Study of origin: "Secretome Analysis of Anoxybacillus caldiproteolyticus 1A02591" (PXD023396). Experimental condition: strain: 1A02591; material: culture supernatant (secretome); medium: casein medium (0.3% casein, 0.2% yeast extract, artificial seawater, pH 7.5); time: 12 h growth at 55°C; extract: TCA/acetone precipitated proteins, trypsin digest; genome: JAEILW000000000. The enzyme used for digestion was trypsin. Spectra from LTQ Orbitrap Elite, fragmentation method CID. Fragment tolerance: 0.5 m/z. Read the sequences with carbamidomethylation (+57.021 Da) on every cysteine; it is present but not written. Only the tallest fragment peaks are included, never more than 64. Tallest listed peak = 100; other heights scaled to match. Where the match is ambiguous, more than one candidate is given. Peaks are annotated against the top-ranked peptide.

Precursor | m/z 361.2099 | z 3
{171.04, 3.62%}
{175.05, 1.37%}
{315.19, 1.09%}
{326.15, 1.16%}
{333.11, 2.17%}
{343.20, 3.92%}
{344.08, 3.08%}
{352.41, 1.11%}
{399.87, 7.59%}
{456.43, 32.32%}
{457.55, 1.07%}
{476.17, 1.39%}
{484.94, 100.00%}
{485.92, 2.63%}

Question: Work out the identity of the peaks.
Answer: 399.87: y6++ | 456.43: y7++ | 484.94: y8++ | 171.04: b2 | 333.11: b6++

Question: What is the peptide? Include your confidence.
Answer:
#1 IGLSFFNKR (99%)

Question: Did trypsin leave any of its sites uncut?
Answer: Missed after K8; count 1.

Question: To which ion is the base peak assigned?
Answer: The ion observed at m/z 484.94 is y8++. It represents the last 8 residues (GLSFFNKR), charge 2+.